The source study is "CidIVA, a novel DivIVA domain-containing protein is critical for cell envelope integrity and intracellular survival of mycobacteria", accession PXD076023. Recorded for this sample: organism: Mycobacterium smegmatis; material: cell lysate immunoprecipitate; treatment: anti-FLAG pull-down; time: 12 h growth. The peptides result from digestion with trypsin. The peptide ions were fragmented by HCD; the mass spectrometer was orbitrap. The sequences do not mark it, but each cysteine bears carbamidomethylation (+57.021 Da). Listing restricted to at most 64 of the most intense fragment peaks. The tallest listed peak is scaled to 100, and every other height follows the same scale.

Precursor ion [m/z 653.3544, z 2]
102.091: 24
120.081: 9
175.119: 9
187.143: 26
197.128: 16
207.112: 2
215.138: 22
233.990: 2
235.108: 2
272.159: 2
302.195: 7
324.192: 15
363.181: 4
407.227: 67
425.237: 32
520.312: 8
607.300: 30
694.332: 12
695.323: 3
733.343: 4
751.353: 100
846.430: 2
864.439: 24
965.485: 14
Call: QVITLGSPFGMR
Assignment confidence: 99%
Other possibilities: none
Mods: none
Intensity explained: 74%
Bonds covered: 7 of 11
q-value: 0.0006
Order taken from the database: Q1-I3, P8-F9, G10-M11
Assignments:
102.091: 24 <?>
120.081: 9 <imm. F>
175.119: 9 <y1>
187.143: 26 <internal-IT-CO>
197.128: 16 <internal-IT-H2O>
207.112: 2 <?>
215.138: 22 <internal-IT>
233.990: 2 <?>
235.108: 2 <?>
272.159: 2 <internal-TLG>
302.195: 7 <?>
324.192: 15 <b3-NH3>
363.181: 4 <y3>
407.227: 67 <?>
425.237: 32 <b4-NH3>
520.312: 8 <?>
607.300: 30 <y5>
694.332: 12 <y6>
695.323: 3 <?>
733.343: 4 <y7-H2O>
751.353: 100 <y7>
846.430: 2 <y8-H2O>
864.439: 24 <y8>
965.485: 14 <y9>